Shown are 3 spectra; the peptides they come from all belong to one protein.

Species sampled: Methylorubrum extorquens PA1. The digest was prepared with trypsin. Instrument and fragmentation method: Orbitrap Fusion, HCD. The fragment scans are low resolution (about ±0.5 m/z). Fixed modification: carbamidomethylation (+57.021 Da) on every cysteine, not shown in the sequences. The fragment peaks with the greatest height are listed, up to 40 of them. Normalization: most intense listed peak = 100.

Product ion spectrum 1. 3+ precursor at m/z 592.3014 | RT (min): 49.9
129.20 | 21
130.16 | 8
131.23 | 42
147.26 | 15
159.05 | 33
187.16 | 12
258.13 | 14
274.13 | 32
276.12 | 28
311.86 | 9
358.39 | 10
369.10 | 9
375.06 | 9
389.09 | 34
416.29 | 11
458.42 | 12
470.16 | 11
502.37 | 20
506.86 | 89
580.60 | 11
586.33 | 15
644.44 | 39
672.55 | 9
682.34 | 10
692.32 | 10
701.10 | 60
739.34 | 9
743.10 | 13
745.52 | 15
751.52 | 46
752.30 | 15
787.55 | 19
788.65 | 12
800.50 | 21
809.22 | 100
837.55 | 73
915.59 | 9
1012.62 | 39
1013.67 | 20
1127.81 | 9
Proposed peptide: TGDTLCDPKDAVILEK 0.99
Interpreted peaks:
129.20 y1-H2O
131.23 a2
147.26 y1
159.05 b2
258.13 y2-H2O
274.13 b3
276.12 y2
375.06 b4
389.09 y3
458.42 y8 2+
470.16 b5-H2O
502.37 y4
506.86 y9 2+
586.33 precursor-H2O 3+
644.44 y11 2+
672.55 y6
701.10 y12 2+
751.52 y13 2+
787.55 y7
788.65 y7 13C
809.22 y14 2+
837.55 y15 2+
915.59 y8
1012.62 y9
1013.67 y9 13C
1127.81 y10

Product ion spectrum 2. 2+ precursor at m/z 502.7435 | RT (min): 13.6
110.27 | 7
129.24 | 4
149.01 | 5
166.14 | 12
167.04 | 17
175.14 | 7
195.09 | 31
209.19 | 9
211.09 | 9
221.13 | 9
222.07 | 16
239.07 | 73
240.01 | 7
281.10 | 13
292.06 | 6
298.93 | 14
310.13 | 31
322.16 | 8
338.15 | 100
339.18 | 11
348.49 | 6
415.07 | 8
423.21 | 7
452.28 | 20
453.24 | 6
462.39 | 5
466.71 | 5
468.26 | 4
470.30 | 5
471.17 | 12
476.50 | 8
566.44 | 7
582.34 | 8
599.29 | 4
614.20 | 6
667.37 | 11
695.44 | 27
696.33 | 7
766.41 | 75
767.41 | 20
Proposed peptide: THAIEDYR 0.99
Interpreted peaks:
110.27 H immonium
175.14 y1
211.09 a2
221.13 b2-H2O
239.07 b2
310.13 b3
338.15 y2
348.49 y5 2+
423.21 b4
452.28 y7 2+
582.34 y4
667.37 b6
695.44 y5
696.33 y5 13C
766.41 y6
767.41 y6 13C

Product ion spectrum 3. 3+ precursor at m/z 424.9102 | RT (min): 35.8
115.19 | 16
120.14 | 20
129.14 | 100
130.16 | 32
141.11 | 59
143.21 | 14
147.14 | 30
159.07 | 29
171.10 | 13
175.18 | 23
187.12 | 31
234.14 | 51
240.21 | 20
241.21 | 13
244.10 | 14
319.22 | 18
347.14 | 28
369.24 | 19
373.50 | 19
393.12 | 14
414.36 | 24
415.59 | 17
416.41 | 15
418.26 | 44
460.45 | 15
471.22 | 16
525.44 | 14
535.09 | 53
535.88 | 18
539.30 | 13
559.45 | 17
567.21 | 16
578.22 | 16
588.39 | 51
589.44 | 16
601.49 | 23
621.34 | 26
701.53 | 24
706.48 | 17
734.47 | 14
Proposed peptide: ADQEKLGIALSK 0.99
Interpreted peaks:
129.14 y1-H2O
147.14 y1
159.07 a2
187.12 b2
234.14 y2
347.14 y3
418.26 y4
588.39 y6
589.44 y6 13C
601.49 y11 2+
701.53 y7

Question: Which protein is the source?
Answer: Elongation factor G (fusA, A9W4P8).

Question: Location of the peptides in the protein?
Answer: THAIEDYR (4-11), TGDTLCDPKDAVILEK (385-400), ADQEKLGIALSK (418-429).

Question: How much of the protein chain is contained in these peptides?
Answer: They cover 36 of 691 residues (5%).